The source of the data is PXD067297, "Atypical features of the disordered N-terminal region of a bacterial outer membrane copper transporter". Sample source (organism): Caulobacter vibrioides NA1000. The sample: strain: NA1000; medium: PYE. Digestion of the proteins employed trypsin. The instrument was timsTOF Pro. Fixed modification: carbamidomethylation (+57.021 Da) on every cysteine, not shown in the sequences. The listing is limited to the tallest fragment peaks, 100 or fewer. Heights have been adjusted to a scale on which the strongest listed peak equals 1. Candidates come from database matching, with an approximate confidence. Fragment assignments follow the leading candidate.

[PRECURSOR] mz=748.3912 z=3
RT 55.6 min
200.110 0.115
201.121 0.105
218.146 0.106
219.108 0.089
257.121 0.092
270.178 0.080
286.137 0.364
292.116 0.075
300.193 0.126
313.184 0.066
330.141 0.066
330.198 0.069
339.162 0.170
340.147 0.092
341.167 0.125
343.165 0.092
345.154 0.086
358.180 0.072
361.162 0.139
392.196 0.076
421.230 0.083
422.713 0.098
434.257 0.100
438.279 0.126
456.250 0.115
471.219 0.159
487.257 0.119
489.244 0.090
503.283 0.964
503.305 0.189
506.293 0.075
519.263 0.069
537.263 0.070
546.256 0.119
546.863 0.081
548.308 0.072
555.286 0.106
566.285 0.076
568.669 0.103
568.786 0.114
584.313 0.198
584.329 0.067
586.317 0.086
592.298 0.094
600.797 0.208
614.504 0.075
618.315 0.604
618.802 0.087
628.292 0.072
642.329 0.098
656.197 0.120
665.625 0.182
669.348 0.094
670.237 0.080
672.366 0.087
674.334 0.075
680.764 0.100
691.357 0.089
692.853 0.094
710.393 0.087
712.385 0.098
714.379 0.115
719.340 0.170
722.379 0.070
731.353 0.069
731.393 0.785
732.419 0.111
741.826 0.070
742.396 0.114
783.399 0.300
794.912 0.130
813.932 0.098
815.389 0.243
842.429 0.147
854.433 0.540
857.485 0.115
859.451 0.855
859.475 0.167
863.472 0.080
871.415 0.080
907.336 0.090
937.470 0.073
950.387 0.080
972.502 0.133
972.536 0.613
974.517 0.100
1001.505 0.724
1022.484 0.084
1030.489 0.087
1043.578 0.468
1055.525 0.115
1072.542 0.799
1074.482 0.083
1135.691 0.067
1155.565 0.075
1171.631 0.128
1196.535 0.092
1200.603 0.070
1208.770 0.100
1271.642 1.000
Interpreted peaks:
y2 +AK 218.146
y5 +PTS 503.283
y6 +D 618.315
y7 +I 731.393
y8 +Q 859.451
y9 +L 972.536
y10 +A 1043.578
y11 +Q 1171.631
y11++ 586.317
y15++ 794.912
b3 +IGD 286.137
b5 +LG 456.250
b7 +GA 584.313
b9 +AQ 783.399
b10 +A 854.433
b11 +F 1001.505
b12 +A 1072.542
b13 +Q 1200.603
b14 +A 1271.642
y2-NH3 201.121
y7-NH3 714.379
y8-NH3 842.429
y8-H2O++ 421.230
y14-NH3++ 722.379
b7-H2O 566.285
b12-NH3 1055.525
parent-H2O+++ 742.396
int QAL 313.184
Suggested sequence: IGDLGGAAQAFAQALQIDPTSAK (99%)
PTMs: none
Formula: C98H159N27O33
Calculated monoisotopic mass: 2242.1594 Da
Precursor mass error: -3.4 ppm
Matched intensity: 57%
Backbone bonds with an ion: 15 of 22
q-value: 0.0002
Source protein: Thioredoxin (CCNA_00109, A0A0H3C5Z7)
Protein's organism: Caulobacter vibrioides
Order not shown by the fragments: I1-D3, L4-G5, G6-A7, P19-S21, A22-K23